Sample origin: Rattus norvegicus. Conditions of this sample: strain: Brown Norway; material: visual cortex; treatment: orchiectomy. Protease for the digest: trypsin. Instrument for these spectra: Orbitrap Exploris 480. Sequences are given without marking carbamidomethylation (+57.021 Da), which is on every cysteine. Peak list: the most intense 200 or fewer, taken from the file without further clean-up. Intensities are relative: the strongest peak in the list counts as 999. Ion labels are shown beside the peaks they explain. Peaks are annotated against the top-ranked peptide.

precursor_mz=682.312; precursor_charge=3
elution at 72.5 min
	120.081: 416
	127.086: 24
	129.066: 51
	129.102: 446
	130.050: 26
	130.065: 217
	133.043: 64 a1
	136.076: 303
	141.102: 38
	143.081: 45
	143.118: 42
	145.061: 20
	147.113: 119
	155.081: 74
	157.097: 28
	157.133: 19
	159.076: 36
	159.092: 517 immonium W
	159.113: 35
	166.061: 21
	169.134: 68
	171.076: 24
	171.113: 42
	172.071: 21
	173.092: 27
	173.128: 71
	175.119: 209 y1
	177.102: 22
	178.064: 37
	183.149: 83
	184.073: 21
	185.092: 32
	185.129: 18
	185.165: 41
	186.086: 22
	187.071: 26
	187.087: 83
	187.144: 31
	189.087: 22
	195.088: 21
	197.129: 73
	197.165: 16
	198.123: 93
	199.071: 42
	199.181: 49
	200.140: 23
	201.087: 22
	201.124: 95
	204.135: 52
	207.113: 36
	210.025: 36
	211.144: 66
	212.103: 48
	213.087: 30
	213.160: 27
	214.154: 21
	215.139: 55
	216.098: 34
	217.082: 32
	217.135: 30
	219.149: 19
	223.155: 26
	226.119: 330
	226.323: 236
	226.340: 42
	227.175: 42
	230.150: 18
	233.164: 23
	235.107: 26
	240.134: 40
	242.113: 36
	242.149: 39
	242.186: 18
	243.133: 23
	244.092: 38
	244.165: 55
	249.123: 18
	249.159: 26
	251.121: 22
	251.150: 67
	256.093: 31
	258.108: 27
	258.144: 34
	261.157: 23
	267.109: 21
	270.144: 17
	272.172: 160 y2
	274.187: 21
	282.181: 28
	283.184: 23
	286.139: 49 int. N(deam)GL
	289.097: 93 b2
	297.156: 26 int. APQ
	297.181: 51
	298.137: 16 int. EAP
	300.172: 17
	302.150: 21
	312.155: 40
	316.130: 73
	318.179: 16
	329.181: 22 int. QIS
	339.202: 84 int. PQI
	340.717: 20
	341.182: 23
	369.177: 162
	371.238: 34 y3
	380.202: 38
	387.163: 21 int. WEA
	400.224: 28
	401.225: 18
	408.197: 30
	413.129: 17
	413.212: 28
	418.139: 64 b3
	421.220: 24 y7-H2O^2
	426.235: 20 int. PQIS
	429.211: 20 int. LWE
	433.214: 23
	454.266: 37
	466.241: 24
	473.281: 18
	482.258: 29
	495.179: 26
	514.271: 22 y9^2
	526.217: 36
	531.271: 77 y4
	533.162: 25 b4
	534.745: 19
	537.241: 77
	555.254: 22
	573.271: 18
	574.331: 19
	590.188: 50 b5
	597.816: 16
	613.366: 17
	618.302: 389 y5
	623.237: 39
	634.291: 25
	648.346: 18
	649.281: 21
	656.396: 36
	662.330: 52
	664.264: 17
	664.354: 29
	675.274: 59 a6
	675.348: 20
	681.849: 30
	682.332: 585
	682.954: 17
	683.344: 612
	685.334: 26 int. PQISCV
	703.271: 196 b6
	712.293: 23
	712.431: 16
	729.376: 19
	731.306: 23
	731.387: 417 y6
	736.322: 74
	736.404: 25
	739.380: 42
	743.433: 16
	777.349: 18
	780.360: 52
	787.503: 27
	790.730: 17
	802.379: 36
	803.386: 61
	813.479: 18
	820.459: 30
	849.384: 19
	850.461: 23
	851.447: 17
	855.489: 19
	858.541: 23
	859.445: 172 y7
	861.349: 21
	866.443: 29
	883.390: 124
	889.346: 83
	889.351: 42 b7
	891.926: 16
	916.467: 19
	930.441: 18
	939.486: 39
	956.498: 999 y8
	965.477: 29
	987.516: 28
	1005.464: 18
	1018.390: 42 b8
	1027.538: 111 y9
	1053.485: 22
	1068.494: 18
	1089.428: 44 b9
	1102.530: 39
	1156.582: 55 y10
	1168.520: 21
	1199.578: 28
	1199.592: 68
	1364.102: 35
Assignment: CQEN(deam)GLWEAPQISCVPR
Match confidence: 0.98
Not ruled out: none
Modified residues: deamidation on N4
Formula: C86H133N25O29S2
Theoretical neutral mass: 2043.9142 Da
Explained intensity: 32%
Bond coverage: 15 of 16
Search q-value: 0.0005
Taxon: Rattus norvegicus
Neutral mass: 2043.914 Da